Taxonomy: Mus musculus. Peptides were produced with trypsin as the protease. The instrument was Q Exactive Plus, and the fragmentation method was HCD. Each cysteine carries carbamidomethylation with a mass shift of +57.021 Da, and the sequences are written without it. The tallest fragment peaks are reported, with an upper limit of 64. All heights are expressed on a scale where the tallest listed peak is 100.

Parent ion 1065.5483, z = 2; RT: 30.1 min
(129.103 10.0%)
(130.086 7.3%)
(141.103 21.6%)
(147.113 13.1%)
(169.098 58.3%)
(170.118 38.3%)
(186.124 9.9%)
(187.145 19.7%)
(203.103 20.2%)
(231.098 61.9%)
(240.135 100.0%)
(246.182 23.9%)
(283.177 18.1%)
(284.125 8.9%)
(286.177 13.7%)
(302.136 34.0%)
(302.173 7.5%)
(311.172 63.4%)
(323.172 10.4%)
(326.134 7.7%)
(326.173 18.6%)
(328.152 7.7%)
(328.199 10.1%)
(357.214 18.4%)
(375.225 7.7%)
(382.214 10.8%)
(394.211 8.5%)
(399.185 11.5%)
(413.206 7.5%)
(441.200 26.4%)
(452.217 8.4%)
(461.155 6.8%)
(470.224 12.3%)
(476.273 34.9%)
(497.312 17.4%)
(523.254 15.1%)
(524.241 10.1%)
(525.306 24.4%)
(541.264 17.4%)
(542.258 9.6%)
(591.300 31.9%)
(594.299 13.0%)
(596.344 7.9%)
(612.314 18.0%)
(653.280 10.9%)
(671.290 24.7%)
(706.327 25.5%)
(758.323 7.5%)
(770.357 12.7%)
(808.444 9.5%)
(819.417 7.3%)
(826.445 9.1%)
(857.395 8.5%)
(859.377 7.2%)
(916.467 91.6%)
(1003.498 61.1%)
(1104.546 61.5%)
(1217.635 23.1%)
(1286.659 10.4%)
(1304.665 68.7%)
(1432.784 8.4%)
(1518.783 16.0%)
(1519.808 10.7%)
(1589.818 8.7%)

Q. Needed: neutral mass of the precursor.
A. Mass (neutral) 2129.082 Da, computed as (m/z − 1.00728) × 2.

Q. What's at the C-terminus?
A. Residue: lysine (K).

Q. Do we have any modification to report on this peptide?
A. Yes, it is modified: hydroxyisobutyrylation on K8.

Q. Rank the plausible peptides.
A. TEAPAAAK[hydroxyisobutyryl]SLTSPLDDTEVK
Confidence: 90%
Next best: none found

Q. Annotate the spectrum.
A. 129.103 is y1-H2O, 130.086 is y1-NH3, 141.103 is internal-AP-CO, 147.113 is y1, 169.098 is internal-AP, 203.103 is a2, 231.098 is b2, 240.135 is internal-APA, 246.182 is y2, 284.125 is b3-H2O, 286.177 is internal-AK[hydroxyisobutyryl], 302.136 is b3, 302.173 is internal-K[hydroxyisobutyryl]S, 311.172 is internal-APAA, 326.173 is internal-PLD, 357.214 is y3-H2O, 375.225 is y3, 399.185 is b4, 413.206 is internal-SPLD, 441.200 is internal-PLDD, 452.217 is b5-H2O, 461.155 is internal-DDTE, 470.224 is b5, 476.273 is y4, 523.254 is b6-H2O, 525.306 is internal-PAAAK[hydroxyisobutyryl], 541.264 is b6, 591.300 is y5, 671.290 is internal-PLDDTE, 706.327 is y6, 819.417 is y7, 916.467 is y8, 1003.498 is y9, 1104.546 is y10, 1217.635 is y11, 1286.659 is y12-H2O, 1304.665 is y12, 1518.783 is y13, 1589.818 is y14

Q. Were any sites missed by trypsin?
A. None present.

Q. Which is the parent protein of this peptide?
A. Vesicle-associated membrane protein-associated protein B (Vapb, Q9QY76), residues 148 to 167.